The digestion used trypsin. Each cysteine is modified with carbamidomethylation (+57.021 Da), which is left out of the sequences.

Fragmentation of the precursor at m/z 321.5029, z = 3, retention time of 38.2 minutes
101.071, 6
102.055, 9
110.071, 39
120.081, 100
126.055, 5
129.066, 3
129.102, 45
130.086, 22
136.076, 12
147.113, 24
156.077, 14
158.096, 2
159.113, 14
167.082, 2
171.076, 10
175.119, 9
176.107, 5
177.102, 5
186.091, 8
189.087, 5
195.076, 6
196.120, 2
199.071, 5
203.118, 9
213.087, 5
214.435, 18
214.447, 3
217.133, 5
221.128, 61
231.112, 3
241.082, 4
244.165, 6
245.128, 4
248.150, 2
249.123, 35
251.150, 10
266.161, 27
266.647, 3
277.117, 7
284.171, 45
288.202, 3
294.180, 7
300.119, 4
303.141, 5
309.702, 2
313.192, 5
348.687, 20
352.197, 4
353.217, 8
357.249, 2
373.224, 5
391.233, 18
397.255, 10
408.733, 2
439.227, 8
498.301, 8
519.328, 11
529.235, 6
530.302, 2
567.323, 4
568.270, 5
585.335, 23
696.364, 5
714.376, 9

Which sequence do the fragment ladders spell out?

With a charge of 3+, the precursor at m/z 321.5029 amounts to 961.487 Da as a neutral molecule.

With water plus a proton (19.018) as the starting point, the y ladder from the C-terminus reads:
y1 147.113: +128.095 = K
y2 284.171: +137.058 = H
y3 397.255: +113.084 = L/I
y4 498.301: +101.046 = T
y5 585.335: +87.034 = S
y6 714.376: +129.041 = E
From the final y ion to the whole peptide (MH+): 248.12 = maybe F + T; order not shown

These singly charged ions give only part of the sequence: [248.12 Da]ESTLHK. L = Leu or Ile.

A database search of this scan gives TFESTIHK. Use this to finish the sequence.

The gap of 248.12 is TF, calculated 248.116.
The whole peptide comes to 961.487 Da, against 961.487 measured.

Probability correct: 99%
Peaks accounted for: 120.081 is F immonium; 221.128 is a2; 284.171 is y2; 129.102 is y1-H2O; 110.071 is H immonium; 249.123 is b2; 266.161 is y2-H2O; 147.113 is y1; 585.335 is y5; 130.086 is y1-NH3; 348.687 is y6-H2O++; 251.150 is int IH; 397.255 is y3; 171.076 is int ST-H2O; 102.055 is E immonium; 714.376 is y6; 498.301 is y4; 439.227 is int STIH; 277.117 is int FE; 696.364 is y6-H2O; 189.087 is int ST; 352.197 is int TIH; 567.323 is y5-H2O; 231.112 is b2-H2O